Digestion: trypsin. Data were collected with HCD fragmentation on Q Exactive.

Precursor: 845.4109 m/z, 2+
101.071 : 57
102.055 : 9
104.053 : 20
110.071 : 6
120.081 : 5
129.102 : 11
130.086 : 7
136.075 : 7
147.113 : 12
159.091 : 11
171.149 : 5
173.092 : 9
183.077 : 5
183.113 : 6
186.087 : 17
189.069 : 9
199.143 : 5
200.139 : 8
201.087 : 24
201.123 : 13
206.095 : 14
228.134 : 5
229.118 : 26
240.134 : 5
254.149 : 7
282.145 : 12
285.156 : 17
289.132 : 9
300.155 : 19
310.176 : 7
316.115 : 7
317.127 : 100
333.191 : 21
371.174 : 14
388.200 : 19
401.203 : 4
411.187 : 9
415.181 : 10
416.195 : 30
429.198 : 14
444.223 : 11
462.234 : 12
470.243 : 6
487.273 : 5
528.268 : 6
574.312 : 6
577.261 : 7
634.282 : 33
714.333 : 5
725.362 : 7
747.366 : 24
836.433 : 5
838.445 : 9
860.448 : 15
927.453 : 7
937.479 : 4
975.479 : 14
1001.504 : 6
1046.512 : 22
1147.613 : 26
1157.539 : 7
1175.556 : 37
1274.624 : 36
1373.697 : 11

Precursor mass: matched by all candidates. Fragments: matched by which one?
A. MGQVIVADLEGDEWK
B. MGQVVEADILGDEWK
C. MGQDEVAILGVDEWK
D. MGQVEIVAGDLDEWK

Option B.

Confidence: confident
Identified fragments: y1 147.113, y2 333.191, y3 462.234, y4 577.261, y5 634.282, y6 747.366, y7 860.448, y8 975.479, y9 1046.512, y10 1175.556, y11 1274.624, y12 1373.697, b2 189.069, b3 317.127, b4 416.195, y1-18 129.102, y1-17 130.086, y3-18 444.223, y10-18 1157.539, a3 289.132, a4 388.200, internal-VV-28 171.149, internal-EA-28 173.092, internal-EA-18 183.077, internal-GQ 186.087, internal-VV 199.143, internal-QV-28 200.139, internal-EA 201.087, internal-VE-28 201.123, internal-QV 228.134, internal-VE 229.118, internal-VEA-18 282.145, internal-GQV 285.156, internal-VEA 300.155, internal-EAD 316.115, internal-VEAD 415.181, internal-EADI 429.198, imm(Q) 101.071, imm(E) 102.055, imm(M) 104.053, imm(W) 159.091